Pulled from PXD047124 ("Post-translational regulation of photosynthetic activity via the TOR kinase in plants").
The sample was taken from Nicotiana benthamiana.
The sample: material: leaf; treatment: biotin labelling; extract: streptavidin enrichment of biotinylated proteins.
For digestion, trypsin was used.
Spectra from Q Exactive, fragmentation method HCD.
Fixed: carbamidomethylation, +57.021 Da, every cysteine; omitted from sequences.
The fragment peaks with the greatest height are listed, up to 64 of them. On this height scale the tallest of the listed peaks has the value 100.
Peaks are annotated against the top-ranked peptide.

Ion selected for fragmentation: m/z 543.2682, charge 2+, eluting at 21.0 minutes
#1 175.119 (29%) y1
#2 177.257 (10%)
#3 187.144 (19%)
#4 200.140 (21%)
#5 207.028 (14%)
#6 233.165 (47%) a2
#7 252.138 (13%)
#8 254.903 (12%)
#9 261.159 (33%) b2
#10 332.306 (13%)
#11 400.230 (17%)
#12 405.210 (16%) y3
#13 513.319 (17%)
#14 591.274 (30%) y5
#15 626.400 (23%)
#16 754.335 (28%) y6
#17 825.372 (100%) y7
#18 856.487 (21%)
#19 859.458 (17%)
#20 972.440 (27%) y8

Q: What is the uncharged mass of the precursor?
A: 1084.522 Da, i.e. (m/z − 1.00728) × 2.

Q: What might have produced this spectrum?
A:
- IFAYADTQ(deam)R	confident

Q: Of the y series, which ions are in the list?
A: y1, y3, y5, y6, y7 and y8.

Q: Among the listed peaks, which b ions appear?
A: b2.

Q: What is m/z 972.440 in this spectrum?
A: The ion y8 accounts for m/z 972.440: the last 8 residues (FAYADTQR), charge 1+.

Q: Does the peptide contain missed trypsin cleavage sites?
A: No missed cleavages.